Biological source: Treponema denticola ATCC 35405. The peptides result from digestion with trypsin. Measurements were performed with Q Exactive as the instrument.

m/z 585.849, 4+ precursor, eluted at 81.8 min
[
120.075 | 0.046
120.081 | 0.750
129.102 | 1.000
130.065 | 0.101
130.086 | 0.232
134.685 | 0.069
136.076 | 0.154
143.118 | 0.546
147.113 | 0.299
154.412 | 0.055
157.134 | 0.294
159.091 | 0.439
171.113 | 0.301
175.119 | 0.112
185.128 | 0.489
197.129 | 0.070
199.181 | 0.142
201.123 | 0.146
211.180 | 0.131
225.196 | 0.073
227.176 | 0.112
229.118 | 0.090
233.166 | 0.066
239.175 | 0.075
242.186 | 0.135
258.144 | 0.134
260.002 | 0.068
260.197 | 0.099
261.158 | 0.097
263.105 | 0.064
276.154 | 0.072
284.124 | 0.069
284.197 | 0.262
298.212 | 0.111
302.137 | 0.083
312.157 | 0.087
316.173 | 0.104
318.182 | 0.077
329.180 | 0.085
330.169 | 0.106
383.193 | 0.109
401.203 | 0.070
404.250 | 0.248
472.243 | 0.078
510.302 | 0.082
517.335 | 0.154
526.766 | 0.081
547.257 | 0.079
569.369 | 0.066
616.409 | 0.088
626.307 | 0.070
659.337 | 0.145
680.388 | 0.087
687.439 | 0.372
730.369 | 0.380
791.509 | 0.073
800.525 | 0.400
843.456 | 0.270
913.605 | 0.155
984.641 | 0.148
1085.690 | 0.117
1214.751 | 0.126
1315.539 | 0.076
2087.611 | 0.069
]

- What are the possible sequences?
  SDKSQLAIIAVETAILAVLKEK (0.99)

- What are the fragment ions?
  129.102	y1-H2O
130.086	y1-NH3
147.113	y1
258.144	y2-H2O
276.154	y2
284.124	internal ETA-H2O
284.197	internal IAV
298.212	internal LAI
302.137	internal ETA
329.180	internal SQL
330.169	b6++
401.203	internal AVET
404.250	y3
517.335	y4
616.409	y5
659.337	b6
687.439	y6
730.369	b7
800.525	y7
843.456	b8
913.605	y8
984.641	y9
1085.690	y10
1214.751	y11

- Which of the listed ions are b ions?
  b6, b7 and b8.

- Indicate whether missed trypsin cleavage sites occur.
  Missed cleavages: 2; C-terminal to K3 and K20.